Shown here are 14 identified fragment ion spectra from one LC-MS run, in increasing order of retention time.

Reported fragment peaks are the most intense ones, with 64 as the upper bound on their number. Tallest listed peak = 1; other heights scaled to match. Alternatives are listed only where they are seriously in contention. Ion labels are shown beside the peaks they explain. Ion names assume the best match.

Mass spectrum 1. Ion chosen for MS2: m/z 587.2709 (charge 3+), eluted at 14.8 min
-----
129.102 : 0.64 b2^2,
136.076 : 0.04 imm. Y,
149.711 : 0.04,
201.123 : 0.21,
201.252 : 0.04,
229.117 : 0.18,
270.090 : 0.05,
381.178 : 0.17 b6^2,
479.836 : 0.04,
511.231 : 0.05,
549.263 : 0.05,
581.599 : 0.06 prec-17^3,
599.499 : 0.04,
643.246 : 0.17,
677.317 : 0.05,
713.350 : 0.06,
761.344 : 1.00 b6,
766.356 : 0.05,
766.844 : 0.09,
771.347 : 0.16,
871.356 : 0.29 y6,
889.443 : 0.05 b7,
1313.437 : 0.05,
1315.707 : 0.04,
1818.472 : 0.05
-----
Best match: KKEEDMKQM[Oxidation]EERY (high)
Calculated monoisotopic mass: 1758.7917 Da; Bonds covered: 3 of 12; Residues the ladder does not order: E3-M6, Q8-Y13

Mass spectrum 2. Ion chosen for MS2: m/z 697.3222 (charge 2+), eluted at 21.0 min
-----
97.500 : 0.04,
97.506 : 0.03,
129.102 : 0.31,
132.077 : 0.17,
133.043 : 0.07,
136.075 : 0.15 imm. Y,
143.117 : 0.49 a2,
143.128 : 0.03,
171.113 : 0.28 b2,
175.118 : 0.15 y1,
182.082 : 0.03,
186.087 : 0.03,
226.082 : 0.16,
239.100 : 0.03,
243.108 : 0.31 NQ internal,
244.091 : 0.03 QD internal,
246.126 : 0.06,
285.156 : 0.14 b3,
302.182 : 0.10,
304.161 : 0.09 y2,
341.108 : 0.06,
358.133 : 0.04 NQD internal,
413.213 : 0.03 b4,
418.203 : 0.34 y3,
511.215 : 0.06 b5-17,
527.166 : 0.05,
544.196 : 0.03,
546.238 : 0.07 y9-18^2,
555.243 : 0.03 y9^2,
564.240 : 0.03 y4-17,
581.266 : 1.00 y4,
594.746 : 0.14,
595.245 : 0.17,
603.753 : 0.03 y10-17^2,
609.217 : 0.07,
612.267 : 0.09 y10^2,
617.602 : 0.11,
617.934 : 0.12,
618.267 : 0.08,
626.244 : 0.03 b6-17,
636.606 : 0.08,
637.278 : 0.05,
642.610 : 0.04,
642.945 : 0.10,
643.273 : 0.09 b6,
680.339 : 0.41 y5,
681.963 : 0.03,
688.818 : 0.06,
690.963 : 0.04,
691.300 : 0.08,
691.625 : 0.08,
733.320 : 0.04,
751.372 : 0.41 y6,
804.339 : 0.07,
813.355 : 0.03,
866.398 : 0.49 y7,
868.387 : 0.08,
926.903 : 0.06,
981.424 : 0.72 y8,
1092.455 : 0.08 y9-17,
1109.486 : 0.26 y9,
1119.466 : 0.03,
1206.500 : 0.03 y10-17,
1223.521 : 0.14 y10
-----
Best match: GLNQDDAVYNER (very high)
Calculated monoisotopic mass: 1392.6270 Da; Bonds covered: 10 of 11; Residues the ladder does not order: G1-L2

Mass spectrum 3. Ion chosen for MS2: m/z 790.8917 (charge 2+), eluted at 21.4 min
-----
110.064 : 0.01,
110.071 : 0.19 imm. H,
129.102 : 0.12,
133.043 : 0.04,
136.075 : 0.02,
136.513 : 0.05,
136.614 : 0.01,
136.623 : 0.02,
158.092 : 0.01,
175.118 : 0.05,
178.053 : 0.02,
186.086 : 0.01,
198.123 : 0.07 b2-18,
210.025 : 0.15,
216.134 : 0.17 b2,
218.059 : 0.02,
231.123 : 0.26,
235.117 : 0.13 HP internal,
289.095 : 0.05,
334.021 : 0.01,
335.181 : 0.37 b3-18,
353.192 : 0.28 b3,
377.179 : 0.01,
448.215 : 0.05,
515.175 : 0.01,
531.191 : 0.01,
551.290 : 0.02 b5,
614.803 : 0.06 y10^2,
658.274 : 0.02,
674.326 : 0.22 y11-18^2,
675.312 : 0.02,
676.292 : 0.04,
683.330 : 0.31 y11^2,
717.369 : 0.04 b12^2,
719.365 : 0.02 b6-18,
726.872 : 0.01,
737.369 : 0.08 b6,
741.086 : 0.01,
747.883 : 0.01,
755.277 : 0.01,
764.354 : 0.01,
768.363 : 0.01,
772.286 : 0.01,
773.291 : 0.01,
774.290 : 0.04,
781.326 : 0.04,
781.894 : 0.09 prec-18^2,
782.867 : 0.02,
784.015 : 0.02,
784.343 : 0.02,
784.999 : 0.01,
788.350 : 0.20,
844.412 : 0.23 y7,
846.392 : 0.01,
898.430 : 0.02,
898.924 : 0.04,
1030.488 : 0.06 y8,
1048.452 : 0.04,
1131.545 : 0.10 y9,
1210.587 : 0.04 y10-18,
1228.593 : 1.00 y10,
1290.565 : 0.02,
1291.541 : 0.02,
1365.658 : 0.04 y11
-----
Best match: SKHPTWPSNRIEE (very high)
Calculated monoisotopic mass: 1579.7743 Da; Bonds covered: 6 of 12; Residues the ladder does not order: S1-K2, P7-E12

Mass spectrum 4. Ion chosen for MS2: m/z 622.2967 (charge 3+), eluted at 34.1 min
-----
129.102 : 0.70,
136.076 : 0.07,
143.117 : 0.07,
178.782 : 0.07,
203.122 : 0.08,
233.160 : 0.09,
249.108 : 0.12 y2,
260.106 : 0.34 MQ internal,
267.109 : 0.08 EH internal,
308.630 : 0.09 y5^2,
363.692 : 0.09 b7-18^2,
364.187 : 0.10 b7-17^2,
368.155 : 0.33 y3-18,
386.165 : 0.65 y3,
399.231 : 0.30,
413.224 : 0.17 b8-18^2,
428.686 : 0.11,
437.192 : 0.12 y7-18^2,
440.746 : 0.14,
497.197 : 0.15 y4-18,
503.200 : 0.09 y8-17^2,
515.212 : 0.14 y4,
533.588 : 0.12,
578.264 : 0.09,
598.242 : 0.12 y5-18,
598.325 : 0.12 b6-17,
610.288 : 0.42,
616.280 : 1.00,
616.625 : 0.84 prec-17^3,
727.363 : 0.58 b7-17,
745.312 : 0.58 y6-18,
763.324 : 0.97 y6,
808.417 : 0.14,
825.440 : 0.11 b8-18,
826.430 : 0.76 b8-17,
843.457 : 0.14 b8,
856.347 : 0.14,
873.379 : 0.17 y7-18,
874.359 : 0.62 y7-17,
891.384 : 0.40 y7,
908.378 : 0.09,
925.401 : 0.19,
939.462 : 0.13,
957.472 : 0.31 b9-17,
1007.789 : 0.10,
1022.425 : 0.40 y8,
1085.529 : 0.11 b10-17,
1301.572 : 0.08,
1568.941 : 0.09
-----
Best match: QGTSKIEVMQFTEHTE (high)
Calculated monoisotopic mass: 1863.8673 Da; Bonds covered: 7 of 15; Residues the ladder does not order: Q1-V8, T15-E16

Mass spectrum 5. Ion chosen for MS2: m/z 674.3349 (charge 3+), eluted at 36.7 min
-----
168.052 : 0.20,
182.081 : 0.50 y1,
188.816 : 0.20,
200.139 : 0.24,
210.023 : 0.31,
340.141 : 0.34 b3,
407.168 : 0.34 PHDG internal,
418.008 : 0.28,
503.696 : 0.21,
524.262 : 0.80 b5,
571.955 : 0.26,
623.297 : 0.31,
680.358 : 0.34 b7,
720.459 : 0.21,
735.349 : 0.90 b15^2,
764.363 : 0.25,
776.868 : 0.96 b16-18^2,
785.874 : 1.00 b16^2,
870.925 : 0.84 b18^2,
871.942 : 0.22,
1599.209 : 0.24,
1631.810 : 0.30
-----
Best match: MAHALGVPHDGASPQTIGVY (high)
Calculated monoisotopic mass: 2019.9836 Da; Bonds covered: 7 of 19; Residues the ladder does not order: M1-H3, A4-L5, G6-V7, P8-Q15, I17-G18

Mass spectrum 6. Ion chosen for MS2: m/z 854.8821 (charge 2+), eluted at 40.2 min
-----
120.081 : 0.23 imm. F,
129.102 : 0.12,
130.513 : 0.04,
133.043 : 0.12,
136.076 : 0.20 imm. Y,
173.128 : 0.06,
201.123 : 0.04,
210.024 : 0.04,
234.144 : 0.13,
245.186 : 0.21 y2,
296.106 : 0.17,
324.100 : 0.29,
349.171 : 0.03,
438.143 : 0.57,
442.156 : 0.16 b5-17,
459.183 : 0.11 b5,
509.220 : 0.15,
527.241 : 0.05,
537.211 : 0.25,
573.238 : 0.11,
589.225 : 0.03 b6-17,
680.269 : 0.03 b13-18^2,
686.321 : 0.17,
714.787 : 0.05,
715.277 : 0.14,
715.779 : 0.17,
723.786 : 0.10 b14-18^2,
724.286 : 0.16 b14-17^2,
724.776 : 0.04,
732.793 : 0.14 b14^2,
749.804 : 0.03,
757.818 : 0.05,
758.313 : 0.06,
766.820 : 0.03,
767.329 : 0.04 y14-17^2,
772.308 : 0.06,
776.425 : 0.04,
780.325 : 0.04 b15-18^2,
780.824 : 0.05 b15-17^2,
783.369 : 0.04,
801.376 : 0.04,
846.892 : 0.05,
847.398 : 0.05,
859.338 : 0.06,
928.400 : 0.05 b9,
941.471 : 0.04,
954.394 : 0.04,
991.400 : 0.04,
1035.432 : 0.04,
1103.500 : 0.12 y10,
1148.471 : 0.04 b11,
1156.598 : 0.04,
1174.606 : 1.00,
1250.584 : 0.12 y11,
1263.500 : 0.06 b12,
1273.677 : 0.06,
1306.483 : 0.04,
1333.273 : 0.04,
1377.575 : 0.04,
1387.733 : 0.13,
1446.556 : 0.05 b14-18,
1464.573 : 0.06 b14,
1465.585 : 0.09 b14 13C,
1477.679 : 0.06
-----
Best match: GTDNAFGQHGYDNSLL (high)
Calculated monoisotopic mass: 1707.7489 Da; Bonds covered: 6 of 15; Residues the ladder does not order: G1-A5, G7-H9, G10-Y11, N13-S14

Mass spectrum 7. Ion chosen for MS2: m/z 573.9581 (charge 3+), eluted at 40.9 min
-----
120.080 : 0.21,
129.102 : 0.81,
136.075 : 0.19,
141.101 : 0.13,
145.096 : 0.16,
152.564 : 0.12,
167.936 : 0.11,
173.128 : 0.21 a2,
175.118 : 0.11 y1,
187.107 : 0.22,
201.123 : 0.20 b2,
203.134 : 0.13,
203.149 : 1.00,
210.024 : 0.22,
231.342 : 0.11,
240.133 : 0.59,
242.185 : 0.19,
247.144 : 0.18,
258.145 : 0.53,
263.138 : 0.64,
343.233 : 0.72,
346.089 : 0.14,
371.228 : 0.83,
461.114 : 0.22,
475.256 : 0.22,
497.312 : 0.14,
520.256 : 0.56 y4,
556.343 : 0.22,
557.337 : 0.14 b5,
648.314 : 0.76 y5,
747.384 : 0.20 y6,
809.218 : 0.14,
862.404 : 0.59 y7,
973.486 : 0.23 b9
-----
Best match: SIKDLSDVDVQDMVR (very high)
Calculated monoisotopic mass: 1718.8509 Da; Bonds covered: 7 of 14; Residues the ladder does not order: S1-I2, K3-L5, S6-V8, D12-V14

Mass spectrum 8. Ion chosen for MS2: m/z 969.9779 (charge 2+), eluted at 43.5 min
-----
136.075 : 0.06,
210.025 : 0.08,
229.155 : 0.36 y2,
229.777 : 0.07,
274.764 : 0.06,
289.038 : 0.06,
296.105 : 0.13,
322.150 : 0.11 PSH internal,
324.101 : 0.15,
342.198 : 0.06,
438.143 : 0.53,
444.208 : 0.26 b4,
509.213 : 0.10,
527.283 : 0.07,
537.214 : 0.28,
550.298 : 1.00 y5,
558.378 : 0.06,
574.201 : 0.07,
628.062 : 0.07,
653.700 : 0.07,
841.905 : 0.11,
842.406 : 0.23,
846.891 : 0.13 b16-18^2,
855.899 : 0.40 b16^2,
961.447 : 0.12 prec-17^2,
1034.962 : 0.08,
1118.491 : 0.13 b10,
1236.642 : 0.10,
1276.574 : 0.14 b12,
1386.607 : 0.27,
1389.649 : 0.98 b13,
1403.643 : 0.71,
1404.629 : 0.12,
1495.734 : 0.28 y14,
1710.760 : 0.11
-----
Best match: KADEPSFIDDSAIPSHPL (high)
Calculated monoisotopic mass: 1937.9371 Da; Bonds covered: 5 of 17; Residues the ladder does not order: K1-E4, P5-D10, S11-A12, P14-H16, P17-L18

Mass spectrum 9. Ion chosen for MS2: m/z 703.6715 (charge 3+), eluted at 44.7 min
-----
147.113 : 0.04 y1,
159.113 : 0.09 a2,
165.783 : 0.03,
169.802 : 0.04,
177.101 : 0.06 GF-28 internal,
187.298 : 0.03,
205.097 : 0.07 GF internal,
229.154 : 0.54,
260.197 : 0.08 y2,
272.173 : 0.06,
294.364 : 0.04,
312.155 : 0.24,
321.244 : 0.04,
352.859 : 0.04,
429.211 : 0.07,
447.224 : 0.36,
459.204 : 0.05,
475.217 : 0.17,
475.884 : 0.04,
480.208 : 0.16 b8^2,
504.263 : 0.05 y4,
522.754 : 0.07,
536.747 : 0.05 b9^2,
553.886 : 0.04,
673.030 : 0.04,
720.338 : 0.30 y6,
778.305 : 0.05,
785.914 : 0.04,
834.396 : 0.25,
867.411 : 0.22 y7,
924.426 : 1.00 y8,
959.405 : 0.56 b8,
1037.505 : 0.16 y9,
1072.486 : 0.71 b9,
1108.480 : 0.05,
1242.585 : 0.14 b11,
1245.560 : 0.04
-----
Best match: SVQREEDDLLGFSEEDLK (high)
Calculated monoisotopic mass: 2107.9910 Da; Bonds covered: 8 of 17; Residues the ladder does not order: S1-D8, S13-E14, E15-D16

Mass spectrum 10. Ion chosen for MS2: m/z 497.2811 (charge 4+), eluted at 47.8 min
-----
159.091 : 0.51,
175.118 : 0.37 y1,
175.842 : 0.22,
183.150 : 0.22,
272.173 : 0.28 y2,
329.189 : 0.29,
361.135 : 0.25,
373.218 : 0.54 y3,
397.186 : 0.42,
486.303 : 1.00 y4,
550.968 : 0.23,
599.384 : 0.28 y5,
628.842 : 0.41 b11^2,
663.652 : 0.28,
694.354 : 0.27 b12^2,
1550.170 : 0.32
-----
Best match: STELEKRADIIMLITPR (high)
Calculated monoisotopic mass: 1985.0979 Da; Bonds covered: 6 of 16; Residues the ladder does not order: S1-I11

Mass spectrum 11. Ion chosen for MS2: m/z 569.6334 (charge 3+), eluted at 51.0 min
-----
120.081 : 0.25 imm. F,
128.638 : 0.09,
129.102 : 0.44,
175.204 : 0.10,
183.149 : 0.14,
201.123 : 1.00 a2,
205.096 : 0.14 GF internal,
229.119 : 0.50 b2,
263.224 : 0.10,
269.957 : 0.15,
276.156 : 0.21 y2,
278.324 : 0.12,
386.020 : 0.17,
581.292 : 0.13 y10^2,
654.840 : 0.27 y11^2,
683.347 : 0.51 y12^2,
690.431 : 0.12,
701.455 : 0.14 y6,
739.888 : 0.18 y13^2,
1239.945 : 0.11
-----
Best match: DLLGFSEEDLKAIKE (high)
Calculated monoisotopic mass: 1705.8774 Da; Bonds covered: 6 of 14; Residues the ladder does not order: D1-L2, S6-D9, L10-I13, K14-E15

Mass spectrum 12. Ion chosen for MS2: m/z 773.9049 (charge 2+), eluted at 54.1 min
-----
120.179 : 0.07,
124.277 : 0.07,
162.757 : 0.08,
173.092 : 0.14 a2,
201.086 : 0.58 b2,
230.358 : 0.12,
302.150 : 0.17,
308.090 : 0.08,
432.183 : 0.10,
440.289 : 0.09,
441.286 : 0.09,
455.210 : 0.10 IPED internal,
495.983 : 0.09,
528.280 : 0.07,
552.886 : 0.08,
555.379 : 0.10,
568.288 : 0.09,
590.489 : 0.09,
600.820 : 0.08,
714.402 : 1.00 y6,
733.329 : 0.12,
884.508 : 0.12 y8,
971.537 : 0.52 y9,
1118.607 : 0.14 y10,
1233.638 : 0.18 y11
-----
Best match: AEIDFSGIPEDIIK (high)
Calculated monoisotopic mass: 1545.7926 Da; Bonds covered: 6 of 13; Residues the ladder does not order: A1-E2, G7-I8, P9-K14

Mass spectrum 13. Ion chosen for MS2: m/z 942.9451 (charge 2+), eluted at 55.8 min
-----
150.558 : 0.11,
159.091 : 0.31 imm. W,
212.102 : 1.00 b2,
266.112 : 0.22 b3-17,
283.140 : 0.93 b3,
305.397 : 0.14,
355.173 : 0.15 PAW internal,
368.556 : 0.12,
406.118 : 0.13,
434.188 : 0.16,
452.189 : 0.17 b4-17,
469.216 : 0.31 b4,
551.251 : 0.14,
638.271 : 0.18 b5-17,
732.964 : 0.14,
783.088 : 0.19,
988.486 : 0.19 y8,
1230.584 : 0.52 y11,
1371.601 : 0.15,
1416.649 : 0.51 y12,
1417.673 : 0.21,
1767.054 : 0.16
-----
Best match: NPAWWGGQPIWHTATY (high)
Calculated monoisotopic mass: 1883.8744 Da; Bonds covered: 5 of 15; Residues the ladder does not order: N1-P2, G6-Q8, P9-Y16

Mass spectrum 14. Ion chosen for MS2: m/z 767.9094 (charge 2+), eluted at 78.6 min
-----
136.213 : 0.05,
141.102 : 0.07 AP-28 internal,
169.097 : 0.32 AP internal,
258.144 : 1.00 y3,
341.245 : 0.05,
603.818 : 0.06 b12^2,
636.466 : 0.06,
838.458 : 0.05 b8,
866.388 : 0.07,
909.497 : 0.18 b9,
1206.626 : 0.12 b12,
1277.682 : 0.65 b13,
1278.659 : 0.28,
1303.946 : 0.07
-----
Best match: KVLAPAEEAPAEAPAA (high)
Calculated monoisotopic mass: 1533.8039 Da; Bonds covered: 4 of 15; Residues the ladder does not order: K1-E8, P10-E12, P14-A16

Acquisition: Bottom-up proteomic characterization of crude venom from the Amazonian scorpion Tityus metuendus, part of a comparison of venoms from three Amazonian scorpion species with Tityus serrulatus as reference. This dataset holds a single run of T. metuendus venom digested with the multi-enzymatic limited digestion (MELD) protocol. Venom (10 µg) reduced, alkylated, digested with trypsin/Glu-C/chymotrypsin at high and low ratios (MELD), pooled; nanoLC (HSS T3 C18) on Q Exactive Plus, positive mode, Top12 DDA. Recorded for this sample: organism: Tityus metuendus; material: crude soluble venom; extract: multi-enzymatic limited digestion (trypsin, Glu-C, chymotrypsin); method: nanoLC-MS/MS, Q Exactive Plus, positive mode, DDA Top12. Precursors were fragmented using HCD.